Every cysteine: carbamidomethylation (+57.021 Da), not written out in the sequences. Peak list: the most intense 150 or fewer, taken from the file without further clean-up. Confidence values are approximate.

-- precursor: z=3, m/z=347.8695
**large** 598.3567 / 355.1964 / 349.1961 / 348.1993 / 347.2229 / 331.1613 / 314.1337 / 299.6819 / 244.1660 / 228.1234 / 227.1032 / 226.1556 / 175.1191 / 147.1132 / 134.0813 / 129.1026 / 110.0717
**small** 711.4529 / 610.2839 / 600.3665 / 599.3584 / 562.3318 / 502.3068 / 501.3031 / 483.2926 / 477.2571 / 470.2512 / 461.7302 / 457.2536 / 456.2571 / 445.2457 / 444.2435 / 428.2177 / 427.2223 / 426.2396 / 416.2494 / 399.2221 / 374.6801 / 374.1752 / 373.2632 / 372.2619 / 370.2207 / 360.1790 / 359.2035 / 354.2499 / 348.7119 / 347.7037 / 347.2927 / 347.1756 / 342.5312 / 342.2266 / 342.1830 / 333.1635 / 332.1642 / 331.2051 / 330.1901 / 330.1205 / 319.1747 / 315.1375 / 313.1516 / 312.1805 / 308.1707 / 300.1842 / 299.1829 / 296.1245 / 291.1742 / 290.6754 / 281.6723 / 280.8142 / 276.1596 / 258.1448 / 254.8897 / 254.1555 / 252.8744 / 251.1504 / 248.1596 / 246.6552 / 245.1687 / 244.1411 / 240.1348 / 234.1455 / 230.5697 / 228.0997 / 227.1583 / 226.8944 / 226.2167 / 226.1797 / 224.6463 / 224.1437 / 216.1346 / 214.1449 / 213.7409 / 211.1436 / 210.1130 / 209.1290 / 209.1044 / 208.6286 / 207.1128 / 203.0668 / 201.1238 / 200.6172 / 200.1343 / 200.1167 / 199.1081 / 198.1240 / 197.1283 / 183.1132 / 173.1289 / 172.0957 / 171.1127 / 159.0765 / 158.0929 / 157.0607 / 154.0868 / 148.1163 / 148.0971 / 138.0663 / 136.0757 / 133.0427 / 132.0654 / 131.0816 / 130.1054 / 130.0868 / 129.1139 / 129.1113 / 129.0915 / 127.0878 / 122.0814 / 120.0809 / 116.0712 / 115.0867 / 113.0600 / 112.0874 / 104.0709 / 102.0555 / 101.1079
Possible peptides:
#1 KSDIPEKPK 99%
Modifications: none; Explained intensity: 44%; Backbone bonds with an ion: 8 of 8; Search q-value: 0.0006; Order not fixed by the main ion series: none
Peak annotations: a1 (101.1079); imm(E) (102.0555); y1-H2O (129.1026); y1-NH3 (130.0868); y1 (147.1132); y1 iso1 (148.1163); b2-H2O (198.1240); b2-NH3 (199.1081); b2 (216.1346); y2-H2O (226.1556); y2 (244.1660); y2 iso1 (245.1687); y7 3+ (276.1596); y5-H2O 2+ (290.6754); y5-H2O 2+ iso1 (291.1742); y5 2+ (299.6819); y5 2+ iso1 (300.1842); b3-H2O (313.1516); b3-NH3 (314.1337); b3-NH3 iso1 (315.1375); b3 (331.1613); b3 iso1 (332.1642); y3-H2O (354.2499); int PEK (355.1964); y3 (372.2619); y3 iso1 (373.2632); a4 (416.2494); b4-H2O (426.2396); b4-NH3 (427.2223); b4 (444.2435); b4 iso1 (445.2457); y8 2+ (457.2536); y4-H2O (483.2926); y4 (501.3031); y4 iso1 (502.3068); y5 (598.3567); y5 iso1 (599.3584); y5 iso2 (600.3665)

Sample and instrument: Organisms in this study: Homo sapiens and Mus musculus. Enzyme: trypsin. The fragmentation method was HCD.